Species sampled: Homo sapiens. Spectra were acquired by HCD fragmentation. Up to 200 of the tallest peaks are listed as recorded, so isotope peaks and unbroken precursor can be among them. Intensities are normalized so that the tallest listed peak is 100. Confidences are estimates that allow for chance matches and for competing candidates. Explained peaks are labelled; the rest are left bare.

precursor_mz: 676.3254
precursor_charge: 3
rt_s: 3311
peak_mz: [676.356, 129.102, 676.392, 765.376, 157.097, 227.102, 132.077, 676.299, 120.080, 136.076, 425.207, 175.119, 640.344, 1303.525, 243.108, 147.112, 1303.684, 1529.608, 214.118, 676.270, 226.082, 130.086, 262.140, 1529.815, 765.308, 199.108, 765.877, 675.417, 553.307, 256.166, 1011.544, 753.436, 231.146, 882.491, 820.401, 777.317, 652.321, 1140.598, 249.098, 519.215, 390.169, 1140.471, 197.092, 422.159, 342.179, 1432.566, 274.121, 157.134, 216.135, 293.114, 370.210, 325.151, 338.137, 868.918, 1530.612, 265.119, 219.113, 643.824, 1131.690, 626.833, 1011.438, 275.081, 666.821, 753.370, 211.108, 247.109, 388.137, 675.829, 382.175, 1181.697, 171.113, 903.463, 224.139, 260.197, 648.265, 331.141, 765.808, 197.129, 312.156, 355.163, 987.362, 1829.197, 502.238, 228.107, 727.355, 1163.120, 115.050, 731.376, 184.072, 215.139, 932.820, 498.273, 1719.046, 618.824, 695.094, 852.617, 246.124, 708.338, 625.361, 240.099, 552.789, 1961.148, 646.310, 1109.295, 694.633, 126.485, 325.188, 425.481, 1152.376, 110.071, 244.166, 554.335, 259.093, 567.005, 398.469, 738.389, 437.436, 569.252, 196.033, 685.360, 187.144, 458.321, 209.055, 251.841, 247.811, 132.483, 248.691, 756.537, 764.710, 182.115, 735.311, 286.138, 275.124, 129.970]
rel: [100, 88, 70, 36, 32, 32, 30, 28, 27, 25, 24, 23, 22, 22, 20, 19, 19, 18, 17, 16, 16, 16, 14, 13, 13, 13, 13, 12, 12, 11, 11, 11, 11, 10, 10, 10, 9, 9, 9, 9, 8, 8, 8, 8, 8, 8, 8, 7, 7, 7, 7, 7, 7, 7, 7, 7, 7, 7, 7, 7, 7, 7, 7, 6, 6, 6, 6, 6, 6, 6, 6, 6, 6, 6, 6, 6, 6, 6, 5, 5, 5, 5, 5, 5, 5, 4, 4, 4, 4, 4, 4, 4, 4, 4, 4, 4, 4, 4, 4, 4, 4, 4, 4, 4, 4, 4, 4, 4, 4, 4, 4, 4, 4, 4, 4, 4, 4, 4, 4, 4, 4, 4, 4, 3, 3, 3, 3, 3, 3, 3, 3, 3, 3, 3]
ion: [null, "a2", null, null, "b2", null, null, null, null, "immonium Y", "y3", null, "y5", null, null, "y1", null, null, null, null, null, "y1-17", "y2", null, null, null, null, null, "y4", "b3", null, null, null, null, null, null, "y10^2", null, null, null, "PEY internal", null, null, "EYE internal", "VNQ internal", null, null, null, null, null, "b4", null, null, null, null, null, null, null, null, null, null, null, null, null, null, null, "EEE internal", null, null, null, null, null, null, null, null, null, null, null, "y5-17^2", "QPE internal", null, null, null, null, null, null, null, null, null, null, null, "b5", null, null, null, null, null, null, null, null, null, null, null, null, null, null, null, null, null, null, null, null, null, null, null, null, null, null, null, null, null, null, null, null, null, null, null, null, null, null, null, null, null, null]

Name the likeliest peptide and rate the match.
- GVVNQPEYEEEISKYDK (prob. 0.99)

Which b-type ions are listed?
b2, b3, b4 and b5.

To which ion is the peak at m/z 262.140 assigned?
m/z 262.140 corresponds to y2, i.e. the last 2 residues (DK), charge 1+.

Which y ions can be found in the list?
y1, y2, y3, y4, y5 and y10.

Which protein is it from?
2-oxoglutarate dehydrogenase complex component E1 (OGDH, Q02218), residues 548 to 564.